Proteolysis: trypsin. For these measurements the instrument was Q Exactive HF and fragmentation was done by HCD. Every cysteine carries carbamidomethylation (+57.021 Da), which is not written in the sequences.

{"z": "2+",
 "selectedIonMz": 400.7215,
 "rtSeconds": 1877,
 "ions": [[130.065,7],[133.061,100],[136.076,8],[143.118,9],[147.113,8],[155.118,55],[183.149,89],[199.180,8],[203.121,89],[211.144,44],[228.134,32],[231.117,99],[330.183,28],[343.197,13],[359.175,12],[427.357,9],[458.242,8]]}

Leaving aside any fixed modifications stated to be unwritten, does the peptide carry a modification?
Negative.

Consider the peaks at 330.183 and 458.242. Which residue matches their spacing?
The gap is 128.059, which matches glutamine (Q), residue mass 128.059.

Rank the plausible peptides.
VMVQPIN
Chance of being right: 0.90

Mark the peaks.
133.061,y(1)
183.149,int. PI-CO
203.121,a(2)
211.144,int. PI
228.134,y(2)-H2O
231.117,b(2)
330.183,b(3)
343.197,y(3)
359.175,int. MVQ
458.242,b(4)

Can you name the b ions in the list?
b2, b3 and b4.

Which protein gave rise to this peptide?
Small nuclear ribonucleoprotein E (SNRPE, P62304), residues 13 to 19.

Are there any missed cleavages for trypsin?
There are none.